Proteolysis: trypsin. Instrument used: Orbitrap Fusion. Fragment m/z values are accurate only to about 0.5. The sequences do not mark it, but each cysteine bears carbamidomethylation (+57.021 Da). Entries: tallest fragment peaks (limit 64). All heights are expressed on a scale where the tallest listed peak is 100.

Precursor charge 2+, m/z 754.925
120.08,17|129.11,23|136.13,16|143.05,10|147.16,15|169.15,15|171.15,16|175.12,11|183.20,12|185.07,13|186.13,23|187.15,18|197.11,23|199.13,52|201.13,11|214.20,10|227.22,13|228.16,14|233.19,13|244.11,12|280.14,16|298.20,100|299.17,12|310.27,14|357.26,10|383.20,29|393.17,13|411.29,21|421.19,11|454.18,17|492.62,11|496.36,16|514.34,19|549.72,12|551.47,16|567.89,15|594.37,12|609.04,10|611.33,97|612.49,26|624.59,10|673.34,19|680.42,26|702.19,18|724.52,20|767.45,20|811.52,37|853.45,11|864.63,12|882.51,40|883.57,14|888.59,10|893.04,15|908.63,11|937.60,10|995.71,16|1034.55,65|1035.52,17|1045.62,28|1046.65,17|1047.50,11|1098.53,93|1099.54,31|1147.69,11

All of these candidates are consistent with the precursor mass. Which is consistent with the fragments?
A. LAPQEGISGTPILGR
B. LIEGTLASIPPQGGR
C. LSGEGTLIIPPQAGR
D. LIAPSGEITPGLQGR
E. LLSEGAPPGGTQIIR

Pick B, LIEGTLASIPPQGGR.

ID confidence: very high, 99%
Matched peaks: 175.12 (y(1)), 199.13 (a(2)), 214.20 (y(2)-H2O), 227.22 (b(2)), 496.36 (b(5)-H2O or y(5)-H2O), 514.34 (y(5) or b(5)), 594.37 (y(6)-NH3), 611.33 (y(6)), 612.49 (y(6) M+1), 680.42 (b(7)-H2O), 724.52 (y(7)), 767.45 (b(8)-H2O), 811.52 (y(8)), 882.51 (y(9)), 883.57 (y(9) M+1), 995.71 (y(10) or b(10))